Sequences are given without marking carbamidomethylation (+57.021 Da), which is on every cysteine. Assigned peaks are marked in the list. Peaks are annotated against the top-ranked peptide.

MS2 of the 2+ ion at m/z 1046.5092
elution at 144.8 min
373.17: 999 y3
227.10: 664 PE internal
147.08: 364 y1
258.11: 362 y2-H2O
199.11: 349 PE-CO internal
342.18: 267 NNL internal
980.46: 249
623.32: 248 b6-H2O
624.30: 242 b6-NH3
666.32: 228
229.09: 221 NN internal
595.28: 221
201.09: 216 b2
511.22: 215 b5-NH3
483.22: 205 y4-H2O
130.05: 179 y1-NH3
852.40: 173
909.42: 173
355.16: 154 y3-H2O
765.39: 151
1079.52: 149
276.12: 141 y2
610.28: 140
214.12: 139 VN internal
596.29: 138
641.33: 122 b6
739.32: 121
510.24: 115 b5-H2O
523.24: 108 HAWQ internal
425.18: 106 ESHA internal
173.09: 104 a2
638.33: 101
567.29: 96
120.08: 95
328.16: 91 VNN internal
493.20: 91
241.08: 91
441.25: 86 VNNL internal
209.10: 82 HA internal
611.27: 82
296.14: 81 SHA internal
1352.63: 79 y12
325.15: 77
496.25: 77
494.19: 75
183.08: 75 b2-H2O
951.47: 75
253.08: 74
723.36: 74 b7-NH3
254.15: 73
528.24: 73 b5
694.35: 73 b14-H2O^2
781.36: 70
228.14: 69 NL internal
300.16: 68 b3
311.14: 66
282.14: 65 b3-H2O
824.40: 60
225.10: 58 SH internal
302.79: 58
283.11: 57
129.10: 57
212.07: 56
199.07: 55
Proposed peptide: EAVNNLVAGIESHAWQPEQ
Confidence: 90%
Modified residues: none
Formula: C91H138N26O31
Calculated monoisotopic mass: 2091.0021 Da
Precursor error: +0.8 ppm
Bond coverage: 8 of 18
From protein: Curli production assembly/transport component CsgG (PMI2888, B4EZJ0)
Position in protein: 208-226
Residues the ladder does not order: E1-A2, A8-Q16

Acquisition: Species in the dataset: Candida albicans and Proteus mirabilis HI4320. Sample conditions: strain: HI4320; medium: KBM cell culture medium; treatment: none (unconditioned medium); time: 5 h. Proteins were digested with trypsin. Instrument: Q Exactive HF.